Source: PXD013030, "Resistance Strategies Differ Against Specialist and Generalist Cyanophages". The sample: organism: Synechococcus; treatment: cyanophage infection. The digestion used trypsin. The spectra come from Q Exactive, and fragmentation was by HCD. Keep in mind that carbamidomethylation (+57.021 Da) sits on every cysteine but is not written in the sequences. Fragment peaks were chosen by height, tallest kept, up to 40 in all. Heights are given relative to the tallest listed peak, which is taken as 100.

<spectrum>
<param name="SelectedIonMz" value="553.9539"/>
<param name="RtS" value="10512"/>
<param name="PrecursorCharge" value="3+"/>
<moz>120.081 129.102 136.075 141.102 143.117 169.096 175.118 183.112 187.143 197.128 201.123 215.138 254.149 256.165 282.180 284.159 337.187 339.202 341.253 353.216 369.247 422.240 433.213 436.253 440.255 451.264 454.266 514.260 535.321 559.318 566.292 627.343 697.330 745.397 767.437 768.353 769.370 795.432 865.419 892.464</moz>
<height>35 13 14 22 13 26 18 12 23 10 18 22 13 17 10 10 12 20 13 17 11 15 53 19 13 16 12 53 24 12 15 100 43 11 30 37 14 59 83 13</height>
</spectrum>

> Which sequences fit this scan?
RLEDLPAPAMDYLR
Estimated confidence: confident, 99%

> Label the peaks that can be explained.
m/z 136.075: imm Y
m/z 141.102: internal PA-CO
m/z 169.096: internal PA
m/z 175.118: y1
m/z 282.180: internal LPA
m/z 337.187: internal PAPA
m/z 433.213: y7 2+
m/z 451.264: y3
m/z 514.260: b4
m/z 566.292: y4
m/z 627.343: b5
m/z 697.330: y5
m/z 767.437: a7
m/z 795.432: b7
m/z 865.419: y7